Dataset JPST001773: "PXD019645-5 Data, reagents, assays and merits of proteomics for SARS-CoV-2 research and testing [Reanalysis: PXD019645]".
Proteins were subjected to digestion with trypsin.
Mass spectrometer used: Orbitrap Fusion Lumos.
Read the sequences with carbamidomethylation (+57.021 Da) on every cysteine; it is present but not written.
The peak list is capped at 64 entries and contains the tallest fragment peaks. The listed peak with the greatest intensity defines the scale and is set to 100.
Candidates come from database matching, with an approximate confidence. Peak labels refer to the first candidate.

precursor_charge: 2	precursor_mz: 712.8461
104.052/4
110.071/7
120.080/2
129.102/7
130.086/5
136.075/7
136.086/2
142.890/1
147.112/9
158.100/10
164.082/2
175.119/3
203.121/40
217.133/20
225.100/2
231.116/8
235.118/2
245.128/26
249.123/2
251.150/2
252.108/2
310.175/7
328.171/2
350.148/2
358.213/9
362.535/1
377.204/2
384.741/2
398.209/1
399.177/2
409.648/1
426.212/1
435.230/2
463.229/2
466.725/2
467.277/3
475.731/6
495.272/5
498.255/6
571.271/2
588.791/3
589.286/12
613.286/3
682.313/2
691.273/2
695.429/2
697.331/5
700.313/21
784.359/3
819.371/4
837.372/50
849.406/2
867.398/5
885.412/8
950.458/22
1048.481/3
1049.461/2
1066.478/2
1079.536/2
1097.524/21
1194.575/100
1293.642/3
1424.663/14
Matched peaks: {"M immonium": 104.05, "H immonium": 110.07, "F immonium": 120.08, "y1-H2O": 129.10, "y1-NH3": 130.09, "Y immonium": 136.08, "y1": 147.11, "a2": 203.12, "internal PF-CO": 217.13, "internal HS": 225.10, "b2": 231.12, "internal PF": 245.13, "internal LH": 251.15, "y2": 310.18, "b3": 328.17, "internal PFL": 358.21, "y8-H2O(2+)": 466.73, "y8(2+)": 475.73, "internal PFLH": 495.27, "y4": 498.26, "y10-H2O(2+)": 588.79, "y5": 613.29, "internal PFLHSD": 697.33, "y6": 700.31, "y7": 837.37, "y8": 950.46, "y9": 1097.52, "y10": 1194.58, "y11": 1293.64}
Leading candidate: MVPFLHSDSTYK [99%]
Theoretical neutral mass: 1423.6806 Da
Precursor error: -2.1 ppm
Explained intensity: 79%
Bond coverage: 10 of 11
Neutral mass: 1423.678 Da
Order not shown by the fragments: S9-T10